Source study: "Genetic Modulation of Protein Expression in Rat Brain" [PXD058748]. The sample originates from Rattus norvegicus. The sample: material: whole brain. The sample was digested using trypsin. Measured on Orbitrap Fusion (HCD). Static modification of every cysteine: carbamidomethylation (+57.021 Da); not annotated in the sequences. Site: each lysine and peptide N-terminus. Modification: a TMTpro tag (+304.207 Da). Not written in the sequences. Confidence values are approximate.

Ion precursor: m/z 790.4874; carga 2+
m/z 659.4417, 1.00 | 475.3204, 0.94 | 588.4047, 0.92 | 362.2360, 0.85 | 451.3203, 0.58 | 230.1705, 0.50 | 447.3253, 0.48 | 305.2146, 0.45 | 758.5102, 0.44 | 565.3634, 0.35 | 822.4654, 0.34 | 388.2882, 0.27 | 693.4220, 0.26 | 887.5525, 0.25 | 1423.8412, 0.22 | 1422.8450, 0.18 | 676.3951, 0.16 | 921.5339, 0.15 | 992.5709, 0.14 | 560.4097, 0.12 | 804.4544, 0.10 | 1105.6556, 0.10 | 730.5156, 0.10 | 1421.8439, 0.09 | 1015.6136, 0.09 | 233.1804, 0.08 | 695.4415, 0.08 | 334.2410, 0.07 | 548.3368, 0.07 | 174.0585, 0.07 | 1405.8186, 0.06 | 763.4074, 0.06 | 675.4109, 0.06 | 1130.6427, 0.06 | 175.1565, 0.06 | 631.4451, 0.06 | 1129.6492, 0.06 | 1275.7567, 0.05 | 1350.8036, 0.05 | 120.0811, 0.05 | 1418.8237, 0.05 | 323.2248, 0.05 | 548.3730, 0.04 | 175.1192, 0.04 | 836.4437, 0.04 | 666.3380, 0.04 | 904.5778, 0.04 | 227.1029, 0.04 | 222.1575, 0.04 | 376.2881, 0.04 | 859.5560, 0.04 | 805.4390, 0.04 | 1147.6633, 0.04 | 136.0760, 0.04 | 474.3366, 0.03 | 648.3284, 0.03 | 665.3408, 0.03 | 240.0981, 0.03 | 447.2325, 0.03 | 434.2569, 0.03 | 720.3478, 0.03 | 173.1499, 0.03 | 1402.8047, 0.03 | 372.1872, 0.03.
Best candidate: GILAVEQNK 99%
Mods: only the fixed ones
Formula: C58[13C]14H124N14[15N]4O20
Precursor error: +0.8 ppm
Bonds covered: 8 of 8
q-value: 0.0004
Observed mass: 1578.960 Da
Order not fixed by the main ion series: none
Interpreted peaks: 305.2146 (whole tag); 334.2410 (a1); 362.2360 (b1); 447.3253 (a2); 451.3203 (y1); 475.3204 (b2); 548.3368 (y2-NH3); 560.4097 (a3); 565.3634 (y2); 588.4047 (b3); 631.4451 (a4); 659.4417 (b4); 675.4109 (y3-H2O); 676.3951 (y3-NH3); 693.4220 (y3); 730.5156 (a5); 758.5102 (b5); 804.4544 (y4-H2O); 805.4390 (y4-NH3); 822.4654 (y4); 859.5560 (a6); 887.5525 (b6); 921.5339 (y5); 992.5709 (y6); 1015.6136 (b7); 1105.6556 (y7); 1129.6492 (b8); 1130.6427 (b8 isotope)